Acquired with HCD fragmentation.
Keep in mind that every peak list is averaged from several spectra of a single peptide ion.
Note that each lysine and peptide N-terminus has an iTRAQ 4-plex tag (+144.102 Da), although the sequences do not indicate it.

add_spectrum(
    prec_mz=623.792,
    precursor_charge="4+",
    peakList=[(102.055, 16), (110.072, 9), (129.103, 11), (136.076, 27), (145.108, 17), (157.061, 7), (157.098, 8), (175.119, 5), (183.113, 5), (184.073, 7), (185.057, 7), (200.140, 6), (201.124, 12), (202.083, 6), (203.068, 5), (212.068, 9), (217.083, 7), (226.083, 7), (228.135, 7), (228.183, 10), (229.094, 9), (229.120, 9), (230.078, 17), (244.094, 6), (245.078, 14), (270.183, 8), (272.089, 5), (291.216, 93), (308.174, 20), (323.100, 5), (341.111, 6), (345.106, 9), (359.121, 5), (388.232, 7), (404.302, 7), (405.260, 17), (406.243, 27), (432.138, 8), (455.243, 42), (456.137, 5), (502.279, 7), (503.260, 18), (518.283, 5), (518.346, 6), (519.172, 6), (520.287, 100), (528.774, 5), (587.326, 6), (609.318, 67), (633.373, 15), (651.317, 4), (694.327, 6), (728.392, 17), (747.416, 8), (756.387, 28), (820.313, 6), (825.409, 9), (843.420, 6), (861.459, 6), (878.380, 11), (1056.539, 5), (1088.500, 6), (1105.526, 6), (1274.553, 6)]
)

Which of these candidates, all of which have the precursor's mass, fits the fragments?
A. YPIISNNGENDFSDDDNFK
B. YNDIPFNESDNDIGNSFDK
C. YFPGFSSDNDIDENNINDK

Selected: C, YFPGFSSDNDIDENNINDK. In terms of matched b and y ions, the counts are 2 for A, 3 for B and 13 for C.

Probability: 0.99
Interpreted peaks: 102.055 [Imm-E], 136.076 [Imm-Y], 145.108 [intact tag], 185.057 [int SD-H2O], 200.140 [int NI-CO], 201.124 [int DI-CO], 202.083 [int DN-CO], 203.068 [int SD], 217.083 [int DE-CO], 226.083 [int EN-H2O], 228.135 [int NI], 229.094 [int NN], 229.120 [int DI], 230.078 [int DN], 244.094 [int EN], 245.078 [int DE], 291.216 [y1], 308.174 [b1], 341.111 [int DEN-H2O], 345.106 [int DND], 359.121 [int DEN], 388.232 [y2-H2O], 406.243 [y2], 432.138 [int SDND], 455.243 [b2], 502.279 [y3-H2O], 503.260 [y3-NH3], 520.287 [y3], 609.318 [b4], 633.373 [y4], 728.392 [a5], 747.416 [y5], 756.387 [b5], 825.409 [b6-H2O], 843.420 [b6], 861.459 [y6], 1088.500 [y8-NH3], 1105.526 [y8], 1274.553 [b10]